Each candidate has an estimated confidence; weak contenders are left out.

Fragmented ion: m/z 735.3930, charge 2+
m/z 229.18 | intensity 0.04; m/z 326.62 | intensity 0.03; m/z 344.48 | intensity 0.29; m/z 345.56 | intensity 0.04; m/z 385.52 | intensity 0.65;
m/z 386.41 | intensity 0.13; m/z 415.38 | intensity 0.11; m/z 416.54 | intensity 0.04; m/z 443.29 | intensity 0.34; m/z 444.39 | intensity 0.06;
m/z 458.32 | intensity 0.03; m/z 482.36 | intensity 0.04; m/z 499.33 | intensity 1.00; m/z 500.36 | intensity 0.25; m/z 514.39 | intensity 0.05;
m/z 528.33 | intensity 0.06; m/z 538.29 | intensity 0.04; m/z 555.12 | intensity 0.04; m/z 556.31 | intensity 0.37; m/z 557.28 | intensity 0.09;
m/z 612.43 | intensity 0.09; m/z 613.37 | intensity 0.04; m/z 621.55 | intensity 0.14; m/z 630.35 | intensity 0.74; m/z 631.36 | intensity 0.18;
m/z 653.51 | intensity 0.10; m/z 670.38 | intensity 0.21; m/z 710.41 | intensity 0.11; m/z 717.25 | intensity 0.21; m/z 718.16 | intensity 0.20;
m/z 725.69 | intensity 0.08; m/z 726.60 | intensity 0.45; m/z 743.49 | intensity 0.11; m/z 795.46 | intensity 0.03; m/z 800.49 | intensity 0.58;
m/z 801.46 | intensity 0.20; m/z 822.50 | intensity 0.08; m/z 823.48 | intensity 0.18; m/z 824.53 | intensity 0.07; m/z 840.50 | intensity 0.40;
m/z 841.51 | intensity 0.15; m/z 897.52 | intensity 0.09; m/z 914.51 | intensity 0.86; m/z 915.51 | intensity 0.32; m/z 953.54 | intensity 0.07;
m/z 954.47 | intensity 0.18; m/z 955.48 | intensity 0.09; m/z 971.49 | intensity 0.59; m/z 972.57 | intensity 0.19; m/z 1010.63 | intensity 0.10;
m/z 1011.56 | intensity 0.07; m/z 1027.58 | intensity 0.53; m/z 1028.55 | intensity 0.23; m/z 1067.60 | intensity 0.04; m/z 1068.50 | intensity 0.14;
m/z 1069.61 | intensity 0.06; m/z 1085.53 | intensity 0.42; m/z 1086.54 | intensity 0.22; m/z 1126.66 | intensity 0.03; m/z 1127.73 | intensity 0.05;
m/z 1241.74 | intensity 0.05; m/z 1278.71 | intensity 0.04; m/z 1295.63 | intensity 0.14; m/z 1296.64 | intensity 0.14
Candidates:
1. DLDVLNGLMNPIR 99%
Modifications: none
Theoretical neutral mass: 1468.7708 Da
Precursor error: +0.4 ppm
Explained intensity: 83%
Bond coverage: 10 of 12
From protein: NADH dehydrogenase subunit 4 (ndhD3, P73394)
Species: Synechocystis sp.
Measured neutral mass: 1468.771 Da
Residues whose order the peaks leave open: D1-L2, P11-I12
Peak labels: b2 (229.18), b4 (443.29), b4 isotope (444.39), y4-NH3 (482.36), y4 (499.33), y4 isotope (500.36), y9^2+ (514.39), a5 (528.33), b5-H2O (538.29), b5 (556.31), b5 isotope (557.28), y5-H2O or y11-H2O^2+ (612.43), y11^2+ (621.55), y5 (630.35), y5 isotope (631.36), b6 (670.38), b7-NH3 (710.41), prec-H2O^2+ (726.60), y6 (743.49), y7 (800.49), y7 isotope (801.46), b8-H2O (822.50), b8-NH3 (823.48), b8-NH3 isotope (824.53), b8 (840.50), b8 isotope (841.51), y8-NH3 (897.52), y8 (914.51), y8 isotope (915.51), b9-H2O (953.54), b9-NH3 (954.47), b9-NH3 isotope (955.48), b9 (971.49), b9 isotope (972.57), y9-NH3 (1010.63), y9-NH3 isotope (1011.56), y9 (1027.58), y9 isotope (1028.55), b10-H2O (1067.60), b10-NH3 (1068.50), b10-NH3 isotope (1069.61), b10 (1085.53), b10 isotope (1086.54), y10 (1126.66), y11 (1241.74), b12-NH3 (1278.71), b12 (1295.63)

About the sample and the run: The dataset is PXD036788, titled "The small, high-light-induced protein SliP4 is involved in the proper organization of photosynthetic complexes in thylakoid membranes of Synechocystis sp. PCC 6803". This sample is of Synechocystis sp. PCC 6803 origin. The study characterises SliP4, a 37-amino-acid high-light-induced protein of Synechocystis sp. PCC 6803, and its association with photosystem I, photosystem II and NDH1 complexes. FLAG-tagged SliP4 and associated proteins were purified from wild-type, PSI-less and PSII-less backgrounds, separated by native and SDS gels, and gel bands or spots were identified by mass spectrometry. The digestion used trypsin. Source instrument: LTQ Orbitrap Velos. MS2 resolution: low (0.5 m/z tolerance).